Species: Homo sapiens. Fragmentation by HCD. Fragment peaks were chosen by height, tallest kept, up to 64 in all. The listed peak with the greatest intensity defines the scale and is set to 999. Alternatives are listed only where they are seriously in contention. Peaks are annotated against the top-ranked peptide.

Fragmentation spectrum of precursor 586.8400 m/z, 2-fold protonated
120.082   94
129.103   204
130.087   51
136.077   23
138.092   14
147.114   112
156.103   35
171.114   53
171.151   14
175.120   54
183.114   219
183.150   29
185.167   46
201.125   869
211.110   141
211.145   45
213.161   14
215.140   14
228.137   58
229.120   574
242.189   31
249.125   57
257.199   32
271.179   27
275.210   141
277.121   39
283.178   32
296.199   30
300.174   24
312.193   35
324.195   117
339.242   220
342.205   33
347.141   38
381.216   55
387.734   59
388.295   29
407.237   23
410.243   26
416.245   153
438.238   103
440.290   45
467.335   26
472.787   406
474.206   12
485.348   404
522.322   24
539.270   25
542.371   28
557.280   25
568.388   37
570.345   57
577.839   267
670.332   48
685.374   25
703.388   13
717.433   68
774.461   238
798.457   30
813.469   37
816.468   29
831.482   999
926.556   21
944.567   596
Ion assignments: 147.114: y1, 275.210: y2, 388.295: y3, 485.348: y4, 717.433: y6, 774.461: y7, 387.734: y7 2+, 831.482: y8, 416.245: y8 2+, 944.567: y9, 472.787: y9 2+, 522.322: y10 2+, 229.120: b2, 342.205: b3, 129.103: y1-H2O, 130.087: y1-NH3, 257.199: y2-H2O, 467.335: y4-H2O, 568.388: y5-H2O, 813.469: y8-H2O, 407.237: y8-H2O 2+, 926.556: y9-H2O, 211.110: b2-H2O, 324.195: b3-H2O, 381.216: b4-H2O, 438.238: b5-H2O, 670.332: b7-H2O, 201.125: a2, 577.839: precursor-H2O 2+, 171.114: int. LG, 183.150: int. PL-CO, 185.167: int. VL-CO, 211.145: int. PL, 213.161: int. VL, 228.137: int. LGG, 242.189: int. LK, 312.193: int. TPL, 339.242: int. PLK, 347.141: int. GGMT, 440.290: int. TPLK
Peptide call: EVLGGMTPLKK
ID confidence: 90%
Modified residues: none | Precursor error: +1.7 ppm | Explained intensity: 87% | Source protein: N-acetylglucosamine-6-sulfatase (GNS, P15586) | Species: Homo sapiens